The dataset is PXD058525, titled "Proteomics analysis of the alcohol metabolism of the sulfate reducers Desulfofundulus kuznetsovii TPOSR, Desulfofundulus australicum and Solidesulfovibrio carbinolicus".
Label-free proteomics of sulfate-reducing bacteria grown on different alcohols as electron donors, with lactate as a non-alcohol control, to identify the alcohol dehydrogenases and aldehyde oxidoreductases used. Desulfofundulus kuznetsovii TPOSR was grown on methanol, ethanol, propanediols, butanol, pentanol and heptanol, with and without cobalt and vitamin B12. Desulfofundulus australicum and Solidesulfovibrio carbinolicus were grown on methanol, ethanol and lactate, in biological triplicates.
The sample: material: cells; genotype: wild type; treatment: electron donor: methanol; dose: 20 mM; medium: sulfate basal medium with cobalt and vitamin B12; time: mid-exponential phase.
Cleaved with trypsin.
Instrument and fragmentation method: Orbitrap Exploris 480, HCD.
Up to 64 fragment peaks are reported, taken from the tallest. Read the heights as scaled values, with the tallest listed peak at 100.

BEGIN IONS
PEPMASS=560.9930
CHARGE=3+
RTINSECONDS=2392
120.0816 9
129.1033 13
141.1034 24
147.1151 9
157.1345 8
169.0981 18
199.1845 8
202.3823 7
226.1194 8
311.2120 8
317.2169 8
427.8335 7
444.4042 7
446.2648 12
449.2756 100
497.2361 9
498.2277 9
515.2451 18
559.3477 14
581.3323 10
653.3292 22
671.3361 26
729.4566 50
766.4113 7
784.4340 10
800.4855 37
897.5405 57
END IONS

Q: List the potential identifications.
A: QLSADVGIPAGLIELGK (confidence 99%)

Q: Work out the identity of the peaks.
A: 129.1033: y1-H2O, 141.1034: int(PA-CO), 147.1151: y1, 169.0981: int(PA), 226.1194: int(PAG), 317.2169: y3, 446.2648: y4, 449.2756: y9++, 497.2361: b5-H2O, 498.2277: b5-NH3, 515.2451: b5, 559.3477: y5, 581.3323: int(PAGLIE), 653.3292: b7-H2O, 671.3361: b7, 729.4566: y7, 766.4113: b8-H2O, 784.4340: b8, 800.4855: y8, 897.5405: y9

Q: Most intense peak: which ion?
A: m/z 449.2756 corresponds to y9++, i.e. the last 9 residues (PAGLIELGK), charge 2+.

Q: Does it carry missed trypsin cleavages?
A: None.

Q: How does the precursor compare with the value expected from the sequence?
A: With a calculated m/z of 560.9892, the error comes to +6.8 ppm.